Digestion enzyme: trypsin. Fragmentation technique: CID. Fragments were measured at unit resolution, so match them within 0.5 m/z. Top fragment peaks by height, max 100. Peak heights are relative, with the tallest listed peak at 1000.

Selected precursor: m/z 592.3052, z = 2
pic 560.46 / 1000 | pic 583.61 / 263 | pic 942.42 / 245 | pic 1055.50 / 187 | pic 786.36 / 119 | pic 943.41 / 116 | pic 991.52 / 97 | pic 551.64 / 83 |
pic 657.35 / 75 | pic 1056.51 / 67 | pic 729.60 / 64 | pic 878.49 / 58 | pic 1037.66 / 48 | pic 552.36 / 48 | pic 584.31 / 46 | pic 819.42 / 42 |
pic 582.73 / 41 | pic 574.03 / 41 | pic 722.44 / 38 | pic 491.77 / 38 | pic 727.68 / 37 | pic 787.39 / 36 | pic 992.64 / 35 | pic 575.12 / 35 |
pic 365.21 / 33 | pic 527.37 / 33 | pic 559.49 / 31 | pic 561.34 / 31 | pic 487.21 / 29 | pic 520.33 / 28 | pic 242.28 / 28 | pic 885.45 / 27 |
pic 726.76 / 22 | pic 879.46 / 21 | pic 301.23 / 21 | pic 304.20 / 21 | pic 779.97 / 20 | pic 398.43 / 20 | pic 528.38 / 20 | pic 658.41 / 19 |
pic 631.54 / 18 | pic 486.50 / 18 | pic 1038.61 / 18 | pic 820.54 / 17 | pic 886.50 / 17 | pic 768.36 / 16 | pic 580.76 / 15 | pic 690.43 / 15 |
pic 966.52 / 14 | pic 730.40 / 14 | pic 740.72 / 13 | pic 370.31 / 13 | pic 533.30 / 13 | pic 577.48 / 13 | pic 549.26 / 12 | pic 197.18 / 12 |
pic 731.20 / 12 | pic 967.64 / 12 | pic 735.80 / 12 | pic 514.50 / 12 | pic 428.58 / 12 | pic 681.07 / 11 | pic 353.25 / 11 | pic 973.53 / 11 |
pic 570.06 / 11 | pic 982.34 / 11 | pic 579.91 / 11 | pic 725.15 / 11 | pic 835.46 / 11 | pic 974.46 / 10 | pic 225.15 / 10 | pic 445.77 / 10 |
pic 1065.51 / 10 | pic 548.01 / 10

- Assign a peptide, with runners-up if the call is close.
  KLGVEYEM[+15.9949]AK
P(correct): 0.99
Alternative assignments: none found

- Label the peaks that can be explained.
  365.21 = y3, 657.35 = y5, 786.36 = y6, 885.45 = y7, 942.42 = y8, 1055.50 = y9, 242.28 = b2, 527.37 = b5, 819.42 = b7, 583.61 = precursor-H2O²⁺, 658.41 = y5 M+1, 787.39 = y6 M+1, 820.54 = b7 M+1, 886.50 = y7 M+1, 943.41 = y8 M+1, 1056.51 = y9 M+1